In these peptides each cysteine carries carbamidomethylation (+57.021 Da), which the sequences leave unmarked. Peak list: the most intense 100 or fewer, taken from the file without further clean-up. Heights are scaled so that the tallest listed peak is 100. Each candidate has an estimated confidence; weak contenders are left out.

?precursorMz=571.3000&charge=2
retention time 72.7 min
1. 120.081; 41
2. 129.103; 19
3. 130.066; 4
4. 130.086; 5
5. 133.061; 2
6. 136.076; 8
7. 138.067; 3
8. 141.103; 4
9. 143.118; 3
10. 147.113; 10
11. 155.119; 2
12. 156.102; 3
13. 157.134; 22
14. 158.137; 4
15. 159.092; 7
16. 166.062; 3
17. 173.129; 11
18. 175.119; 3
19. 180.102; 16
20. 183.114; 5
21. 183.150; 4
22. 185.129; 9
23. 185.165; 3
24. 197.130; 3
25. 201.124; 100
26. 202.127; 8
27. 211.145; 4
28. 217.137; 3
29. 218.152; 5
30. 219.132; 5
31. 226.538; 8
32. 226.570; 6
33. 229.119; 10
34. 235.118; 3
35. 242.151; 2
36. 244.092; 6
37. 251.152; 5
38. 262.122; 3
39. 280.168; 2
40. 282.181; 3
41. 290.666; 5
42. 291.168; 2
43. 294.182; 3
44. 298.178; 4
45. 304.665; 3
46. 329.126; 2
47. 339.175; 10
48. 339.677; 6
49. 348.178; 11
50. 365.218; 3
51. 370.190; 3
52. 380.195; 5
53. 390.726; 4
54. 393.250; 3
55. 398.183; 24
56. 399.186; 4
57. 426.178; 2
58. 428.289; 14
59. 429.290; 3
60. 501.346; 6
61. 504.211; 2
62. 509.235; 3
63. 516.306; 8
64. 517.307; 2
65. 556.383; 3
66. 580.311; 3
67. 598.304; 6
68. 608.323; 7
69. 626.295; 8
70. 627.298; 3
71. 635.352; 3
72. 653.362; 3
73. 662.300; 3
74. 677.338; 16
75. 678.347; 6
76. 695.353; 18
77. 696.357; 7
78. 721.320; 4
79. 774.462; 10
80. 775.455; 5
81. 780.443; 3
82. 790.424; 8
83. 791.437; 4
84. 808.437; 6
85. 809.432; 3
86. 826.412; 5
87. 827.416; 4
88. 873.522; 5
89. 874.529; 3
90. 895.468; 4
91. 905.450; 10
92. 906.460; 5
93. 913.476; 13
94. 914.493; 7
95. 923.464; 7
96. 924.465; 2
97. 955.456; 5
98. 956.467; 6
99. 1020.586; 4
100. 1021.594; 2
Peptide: DLPYHPLSIS
ID confidence: 0.70
Fragment matches: 136.076 Imm-Y, 201.124 a2, 202.127 a2 isotope, 219.132 y2, 229.119 b2, 298.178 a3, 398.183 int. PYH, 399.186 int. PYH isotope, 516.306 y5, 517.307 y5 isotope, 608.323 int. PYHPL, 626.295 b5, 627.298 b5 isotope, 635.352 y6-H2O, 653.362 y6, 695.353 int. PYHPLS, 696.357 int. PYHPLS isotope, 895.468 y8-H2O, 905.450 b8-H2O, 906.460 b8-H2O isotope, 913.476 y8, 923.464 b8, 924.465 b8 isotope

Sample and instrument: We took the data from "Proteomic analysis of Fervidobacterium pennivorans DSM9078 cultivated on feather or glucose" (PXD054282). Source organism: Fervidobacterium pennivorans DSM 9078. Conditions of this sample: strain: DSM 9078; genome: CP003260. Proteolysis was carried out with trypsin. Instrument for these spectra: Orbitrap Exploris 480.